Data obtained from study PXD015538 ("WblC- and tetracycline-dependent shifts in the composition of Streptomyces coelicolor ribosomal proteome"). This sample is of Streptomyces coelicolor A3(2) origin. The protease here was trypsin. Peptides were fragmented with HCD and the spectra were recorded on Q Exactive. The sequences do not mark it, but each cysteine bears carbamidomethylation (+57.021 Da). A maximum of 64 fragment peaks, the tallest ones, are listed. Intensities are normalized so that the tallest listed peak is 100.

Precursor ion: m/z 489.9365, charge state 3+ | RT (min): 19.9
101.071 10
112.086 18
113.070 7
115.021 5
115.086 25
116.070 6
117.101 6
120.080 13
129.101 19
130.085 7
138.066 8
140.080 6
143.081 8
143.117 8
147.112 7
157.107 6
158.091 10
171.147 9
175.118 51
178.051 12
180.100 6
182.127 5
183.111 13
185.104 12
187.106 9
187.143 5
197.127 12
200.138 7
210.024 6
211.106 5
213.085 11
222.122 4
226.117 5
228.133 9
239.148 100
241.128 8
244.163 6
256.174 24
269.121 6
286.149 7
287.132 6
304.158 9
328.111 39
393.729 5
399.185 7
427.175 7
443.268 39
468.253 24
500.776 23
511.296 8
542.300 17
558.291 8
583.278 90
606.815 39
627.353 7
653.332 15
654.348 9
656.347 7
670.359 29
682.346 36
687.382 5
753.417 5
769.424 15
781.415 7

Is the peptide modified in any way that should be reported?
Modifications to report: none.

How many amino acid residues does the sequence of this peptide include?
12 residues.

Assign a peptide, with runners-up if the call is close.
VRPDDVVQVRER, probability 99%

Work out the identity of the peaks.
Imm-Q 101.07
Imm-R-NH3 112.09
b2-NH3^2 120.08
y1-H2O 157.11
y1-NH3 158.09
y1 175.12
internal VQ-CO 200.14
internal PD 213.09
y3-NH3^2 222.12
b4-NH3^2 226.12
internal VQ 228.13
b2-NH3 239.15
b2 256.17
y2-H2O 286.15
y2-NH3 287.13
y2 304.16
internal PDD 328.11
y6^2 393.73
internal PDDV 427.18
y7^2 443.27
b4 468.25
y8^2 500.78
y4-NH3 542.30
y9^2 558.29
b5 583.28
y10^2 606.82
a6 654.35
y5-NH3 670.36
b6 682.35
y5 687.38
a7 753.42
y6-NH3 769.42
b7 781.42

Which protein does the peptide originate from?
Small ribosomal subunit protein uS4 (rpsD, Q9KXP5), residues 133 to 144.

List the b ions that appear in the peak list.
b2, b4, b5, b6 and b7.

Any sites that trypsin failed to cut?
1 skipped, after R10.